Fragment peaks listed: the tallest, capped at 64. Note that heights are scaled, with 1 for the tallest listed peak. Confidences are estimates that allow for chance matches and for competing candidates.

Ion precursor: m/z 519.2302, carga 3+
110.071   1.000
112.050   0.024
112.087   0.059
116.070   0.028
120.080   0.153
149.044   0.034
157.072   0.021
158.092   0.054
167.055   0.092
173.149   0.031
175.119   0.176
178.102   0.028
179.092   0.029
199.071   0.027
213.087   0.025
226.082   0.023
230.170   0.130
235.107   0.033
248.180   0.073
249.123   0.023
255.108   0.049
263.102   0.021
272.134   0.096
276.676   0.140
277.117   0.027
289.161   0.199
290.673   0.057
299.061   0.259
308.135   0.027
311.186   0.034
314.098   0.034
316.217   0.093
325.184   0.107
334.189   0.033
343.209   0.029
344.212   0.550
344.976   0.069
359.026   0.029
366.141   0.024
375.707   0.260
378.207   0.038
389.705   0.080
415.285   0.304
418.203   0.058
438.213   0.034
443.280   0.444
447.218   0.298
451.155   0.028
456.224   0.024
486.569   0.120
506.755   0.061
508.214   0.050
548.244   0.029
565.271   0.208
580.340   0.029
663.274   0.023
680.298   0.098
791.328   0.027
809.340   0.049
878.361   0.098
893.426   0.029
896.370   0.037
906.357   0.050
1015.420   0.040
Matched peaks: 110.071 imm. H | 112.087 imm. R-NH3 | 120.080 imm. F | 158.092 y1-NH3 | 175.119 y1 | 230.170 cleaved tag | 235.107 int DF-CO | 249.123 int FE-CO | 263.102 int DF | 272.134 y2-NH3 | 277.117 int FE | 289.161 y2 | 290.673 b3++ | 316.217 a1 | 325.184 b4-H3PO4++ | 344.212 b1 | 389.705 b5-H3PO4++ | 415.285 a2 | 418.203 y3 | 443.280 b2 | 447.218 b6-H3PO4++ | 486.569 precursor-H3PO4+++ | 508.214 y8-H3PO4++ | 548.244 y4-NH3 | 565.271 y4 | 580.340 b3 | 663.274 y5-NH3 | 680.298 y5 | 791.328 y6-H2O | 809.340 y6 | 878.361 y7-H3PO4 | 893.426 b6-H3PO4 | 1015.420 y8-H3PO4
Interpretation: [+229.1629]-NVHS[+79.9663]EDFENR 0.99
Theoretical neutral mass: 1554.6667 Da; Mass error: +1.3 ppm; Intensity explained: 74%; Protein's organism: Homo sapiens; Neutral mass: 1554.669 Da

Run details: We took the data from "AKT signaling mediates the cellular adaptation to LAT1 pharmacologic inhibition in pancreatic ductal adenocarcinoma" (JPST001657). The analysed material came from Homo sapiens. Digestion protease: trypsin. Spectra were acquired on Q Exactive.